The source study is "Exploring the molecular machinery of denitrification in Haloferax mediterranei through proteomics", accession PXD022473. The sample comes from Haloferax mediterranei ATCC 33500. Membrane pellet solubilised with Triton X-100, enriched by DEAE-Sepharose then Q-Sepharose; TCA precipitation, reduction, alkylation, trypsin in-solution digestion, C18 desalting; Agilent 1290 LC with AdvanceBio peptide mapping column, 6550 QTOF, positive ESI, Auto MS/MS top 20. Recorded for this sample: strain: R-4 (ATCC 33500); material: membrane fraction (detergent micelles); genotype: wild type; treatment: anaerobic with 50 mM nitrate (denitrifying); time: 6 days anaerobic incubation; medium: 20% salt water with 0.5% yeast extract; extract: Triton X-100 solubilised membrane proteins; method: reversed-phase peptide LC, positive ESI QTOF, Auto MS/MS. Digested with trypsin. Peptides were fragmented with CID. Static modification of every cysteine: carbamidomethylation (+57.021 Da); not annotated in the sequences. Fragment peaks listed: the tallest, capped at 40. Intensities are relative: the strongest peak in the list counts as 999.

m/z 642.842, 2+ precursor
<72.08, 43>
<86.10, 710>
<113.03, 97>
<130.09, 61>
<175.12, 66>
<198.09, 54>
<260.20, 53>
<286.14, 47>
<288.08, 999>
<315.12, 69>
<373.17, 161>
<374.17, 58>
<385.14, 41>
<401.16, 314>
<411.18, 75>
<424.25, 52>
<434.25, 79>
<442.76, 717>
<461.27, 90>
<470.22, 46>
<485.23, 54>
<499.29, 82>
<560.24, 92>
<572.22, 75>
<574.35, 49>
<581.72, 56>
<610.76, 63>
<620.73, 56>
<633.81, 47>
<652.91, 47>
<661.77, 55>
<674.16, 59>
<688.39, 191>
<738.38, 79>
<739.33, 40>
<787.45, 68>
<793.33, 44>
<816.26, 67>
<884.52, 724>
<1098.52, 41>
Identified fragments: 288.08 = b(3); 884.52 = y(9); 442.76 = y(9)^2+; 86.10 = immonium L/I; 401.16 = b(4); 688.39 = y(7); 461.27 = y(5); 434.25 = y(9)-NH3^2+; 787.45 = y(8); 130.09 = y(1)-NH3; 260.20 = y(2); 424.25 = int. LPVN; 574.35 = y(6); 286.14 = int. GDL; 72.08 = immonium V
Putative IDs:
1) DGDLPVNLSGGLK (very strong, 99%)
Modified residues: none
Molecular formula: C55H93N15O20
Calculated monoisotopic mass: 1283.6721 Da
Bond coverage: 7 of 12
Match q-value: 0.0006
Protein match: Acetyl-CoA C-acyltransferase (paaJ, I3R2R7)
Neutral mass: 1283.669 Da